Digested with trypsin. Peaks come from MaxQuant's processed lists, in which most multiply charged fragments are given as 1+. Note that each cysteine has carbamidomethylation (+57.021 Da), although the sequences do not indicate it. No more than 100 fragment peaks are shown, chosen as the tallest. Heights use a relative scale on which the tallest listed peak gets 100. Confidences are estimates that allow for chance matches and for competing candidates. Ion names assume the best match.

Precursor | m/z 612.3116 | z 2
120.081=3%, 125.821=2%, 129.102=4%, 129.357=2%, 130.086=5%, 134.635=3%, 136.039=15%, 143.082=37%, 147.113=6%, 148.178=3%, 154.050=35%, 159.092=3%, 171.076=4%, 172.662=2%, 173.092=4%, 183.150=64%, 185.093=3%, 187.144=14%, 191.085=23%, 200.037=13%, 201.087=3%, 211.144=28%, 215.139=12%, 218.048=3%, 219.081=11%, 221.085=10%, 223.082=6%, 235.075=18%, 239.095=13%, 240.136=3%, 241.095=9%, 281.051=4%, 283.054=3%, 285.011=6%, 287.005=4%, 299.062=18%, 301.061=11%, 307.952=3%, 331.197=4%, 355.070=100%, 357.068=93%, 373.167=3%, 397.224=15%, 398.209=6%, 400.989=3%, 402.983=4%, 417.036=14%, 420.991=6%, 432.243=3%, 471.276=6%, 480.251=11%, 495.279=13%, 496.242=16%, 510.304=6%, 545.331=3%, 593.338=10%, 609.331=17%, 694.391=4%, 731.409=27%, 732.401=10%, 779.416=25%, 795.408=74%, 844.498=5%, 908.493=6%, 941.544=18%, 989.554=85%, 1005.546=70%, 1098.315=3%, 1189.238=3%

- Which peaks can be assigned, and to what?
  129.102 (y1-H2O), 130.086 (y1-NH3), 147.113 (y1), 159.092 (imm W), 191.085 (a2), 219.081 (b2), 331.197 (y3-CH4SO), 397.224 (internal-PIW), 398.209 (y6++), 432.243 (y4-CH4SO), 496.242 (y4), 545.331 (y5-CH4SO), 609.331 (y5), 731.409 (y6-CH4SO), 795.408 (y6), 844.498 (y7-CH4SO), 908.493 (y7), 941.544 (y8-CH4SO), 1005.546 (y8)

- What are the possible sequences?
  SMPIWLTTM[+15.9949]K (very strong)